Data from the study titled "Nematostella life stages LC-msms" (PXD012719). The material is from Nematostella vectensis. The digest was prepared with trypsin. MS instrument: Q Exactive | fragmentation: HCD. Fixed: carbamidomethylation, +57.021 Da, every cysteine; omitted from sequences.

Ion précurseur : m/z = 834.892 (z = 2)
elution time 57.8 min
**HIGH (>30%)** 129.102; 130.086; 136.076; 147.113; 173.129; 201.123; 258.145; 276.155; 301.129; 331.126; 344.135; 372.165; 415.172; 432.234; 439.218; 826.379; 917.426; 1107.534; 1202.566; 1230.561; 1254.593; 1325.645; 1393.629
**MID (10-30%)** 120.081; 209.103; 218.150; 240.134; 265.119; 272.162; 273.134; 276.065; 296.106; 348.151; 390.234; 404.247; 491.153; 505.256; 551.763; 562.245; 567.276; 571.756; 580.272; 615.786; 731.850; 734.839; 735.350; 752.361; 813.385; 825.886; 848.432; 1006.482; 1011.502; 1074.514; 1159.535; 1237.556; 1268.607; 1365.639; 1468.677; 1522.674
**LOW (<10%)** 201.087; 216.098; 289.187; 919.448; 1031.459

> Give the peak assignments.
147.113 [y1] | 276.155 [y2] | 439.218 [y3] | 567.276 [y5] | 752.361 [y7] | 1237.556 [y11] | 432.234 [b4] | 917.426 [b8] | 1031.459 [b9] | 551.763 [b10^2+] | 1159.535 [b11] | 580.272 [b11^2+] | 1230.561 [b12] | 615.786 [b12^2+] | 1393.629 [b13] | 1522.674 [b14] | 129.102 [y1-H2O] | 130.086 [y1-NH3] | 258.145 [y2-H2O] | 562.245 [y10-NH3^2+] | 571.756 [b11-NH3^2+] | 1202.566 [a12] | 1365.639 [a13] | 825.886 [p-H2O^2+] | 826.379 [p-NH3^2+] | 276.065 [internal-CD] | 120.081 [immonium F] | 136.076 [immonium Y]

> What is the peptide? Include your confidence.
GAFRPLCDNAGAYEK
Match confidence: 0.99